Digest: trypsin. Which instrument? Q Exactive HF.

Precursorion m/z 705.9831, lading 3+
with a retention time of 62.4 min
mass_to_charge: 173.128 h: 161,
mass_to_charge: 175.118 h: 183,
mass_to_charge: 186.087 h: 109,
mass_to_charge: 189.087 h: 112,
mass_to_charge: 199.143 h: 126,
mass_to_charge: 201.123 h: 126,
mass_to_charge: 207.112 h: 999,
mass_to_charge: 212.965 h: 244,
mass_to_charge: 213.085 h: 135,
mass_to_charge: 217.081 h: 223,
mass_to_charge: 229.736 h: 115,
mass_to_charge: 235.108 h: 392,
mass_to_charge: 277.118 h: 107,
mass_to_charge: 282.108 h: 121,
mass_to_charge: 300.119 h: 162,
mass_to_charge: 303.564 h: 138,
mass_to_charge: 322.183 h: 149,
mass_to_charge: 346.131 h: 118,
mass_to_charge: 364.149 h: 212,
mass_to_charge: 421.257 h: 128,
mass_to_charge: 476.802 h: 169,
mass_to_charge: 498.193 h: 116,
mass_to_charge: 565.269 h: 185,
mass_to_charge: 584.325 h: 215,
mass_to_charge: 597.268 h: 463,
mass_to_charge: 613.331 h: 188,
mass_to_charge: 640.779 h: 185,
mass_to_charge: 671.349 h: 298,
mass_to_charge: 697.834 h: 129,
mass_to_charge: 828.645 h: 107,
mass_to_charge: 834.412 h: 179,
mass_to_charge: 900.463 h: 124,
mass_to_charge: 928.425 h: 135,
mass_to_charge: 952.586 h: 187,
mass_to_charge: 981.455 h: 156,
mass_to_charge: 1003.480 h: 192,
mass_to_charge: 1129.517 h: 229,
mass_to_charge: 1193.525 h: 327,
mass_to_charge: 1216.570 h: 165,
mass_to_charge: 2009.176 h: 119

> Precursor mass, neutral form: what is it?
Taking the proton mass 1.00728 off the m/z and then multiplying by 3 gives 2114.927 Da.

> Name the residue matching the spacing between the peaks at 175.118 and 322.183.
The match is phenylalanine (F): gap 147.065, residue mass 147.068.

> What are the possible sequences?
SFESTVGQSPDM(ox)YSYVFR (firm)

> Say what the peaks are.
internal-TV-CO	173.128
y1	175.118
internal-GQ	186.087
internal-ST	189.087
internal-TV	201.123
a2	207.112
internal-PD	213.085
internal-ES	217.081
b2	235.108
internal-FE	277.118
internal-SPD-H2O	282.108
internal-SPD	300.119
y2	322.183
b3	364.149
y3	421.257
y9-CH4SO 2+	565.269
y4	584.325
y9 2+	597.268
y10 2+	640.779
y5	671.349
y6	834.412
y7	981.455
y9	1193.525

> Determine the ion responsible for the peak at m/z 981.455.
Identity of m/z 981.455: y7 - the last 7 residues (MYSYVFR), charge 1+.

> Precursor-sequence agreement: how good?
With a calculated m/z of 705.9825, the error comes to +0.9 ppm.

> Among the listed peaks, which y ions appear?
y1, y2, y3, y4, y5, y6, y7, y9 and y10.

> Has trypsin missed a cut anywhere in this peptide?
No missed cleavages.